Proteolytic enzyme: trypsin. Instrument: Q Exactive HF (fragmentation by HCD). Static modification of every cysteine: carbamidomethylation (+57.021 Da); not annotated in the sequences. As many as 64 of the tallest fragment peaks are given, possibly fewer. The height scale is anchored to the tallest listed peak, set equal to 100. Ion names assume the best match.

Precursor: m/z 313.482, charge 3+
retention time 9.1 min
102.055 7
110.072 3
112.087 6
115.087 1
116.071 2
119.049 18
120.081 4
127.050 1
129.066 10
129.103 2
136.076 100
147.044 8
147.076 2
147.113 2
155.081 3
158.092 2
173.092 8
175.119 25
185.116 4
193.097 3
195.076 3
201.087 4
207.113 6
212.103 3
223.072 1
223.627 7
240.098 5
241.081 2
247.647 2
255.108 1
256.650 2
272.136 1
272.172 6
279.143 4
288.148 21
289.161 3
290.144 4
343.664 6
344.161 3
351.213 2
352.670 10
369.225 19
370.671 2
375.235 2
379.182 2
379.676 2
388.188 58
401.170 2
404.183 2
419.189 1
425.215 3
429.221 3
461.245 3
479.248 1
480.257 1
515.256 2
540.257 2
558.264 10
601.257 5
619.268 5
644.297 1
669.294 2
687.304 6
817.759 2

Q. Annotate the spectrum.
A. 175.12 = y1+; 290.14 = y2+; 223.63 = y3++; 288.15 = y4++; 352.67 = y5++; 388.19 = y6++; 158.09 = y1-NH3+; 272.14 = y2-H2O+; 429.22 = y3-NH3+; 558.26 = y4-NH3+; 279.14 = y4-H2O++; 687.30 = y5-NH3+; 343.66 = y5-H2O++; 379.18 = y6-H2O++; 379.68 = y6-NH3++; 207.11 = a2+; 173.09 = internal-AE-CO; 201.09 = internal-AE; 102.06 = immonium E; 112.09 = immonium R-NH3; 136.08 = immonium Y

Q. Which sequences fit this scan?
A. YAEERDR
Conf.: confident
Also possible: nothing close

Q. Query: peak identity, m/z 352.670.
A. The ion observed at m/z 352.670 is y5++. It represents the last 5 residues (EERDR), charge 2+.